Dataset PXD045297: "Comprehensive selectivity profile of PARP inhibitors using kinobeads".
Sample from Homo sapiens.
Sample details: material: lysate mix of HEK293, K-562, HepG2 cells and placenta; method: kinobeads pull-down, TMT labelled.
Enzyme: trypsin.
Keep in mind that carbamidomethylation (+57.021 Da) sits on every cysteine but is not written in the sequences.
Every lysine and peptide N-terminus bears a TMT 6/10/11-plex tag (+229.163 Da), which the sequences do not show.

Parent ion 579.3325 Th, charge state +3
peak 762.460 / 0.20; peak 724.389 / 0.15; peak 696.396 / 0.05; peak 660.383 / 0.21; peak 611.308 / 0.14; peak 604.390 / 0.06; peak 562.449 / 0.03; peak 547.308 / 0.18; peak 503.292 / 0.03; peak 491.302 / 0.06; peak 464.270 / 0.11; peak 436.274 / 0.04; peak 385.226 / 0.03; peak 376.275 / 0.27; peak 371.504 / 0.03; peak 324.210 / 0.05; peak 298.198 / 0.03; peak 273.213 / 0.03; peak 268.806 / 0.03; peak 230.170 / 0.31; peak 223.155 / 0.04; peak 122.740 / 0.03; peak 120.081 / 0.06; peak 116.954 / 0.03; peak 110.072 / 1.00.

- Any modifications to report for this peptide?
  Yes: oxidation on M3.

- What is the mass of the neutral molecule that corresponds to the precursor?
  With 1.00728 as the proton mass, (m/z − 1.00728) × 3 = 1734.976 Da.

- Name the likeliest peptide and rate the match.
  1) AYM[+15.9949]LHIGTLDK 99%

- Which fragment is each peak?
  110.072 imm H
230.170 whole tag
376.275 y1+
762.460 y5+
547.308 b3-CH4SO+
724.389 b4+
611.308 b3+
464.270 b2+
604.390 y3+
491.302 y2+
696.396 a4+
436.274 a2+
273.213 a1+

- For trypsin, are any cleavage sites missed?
  No.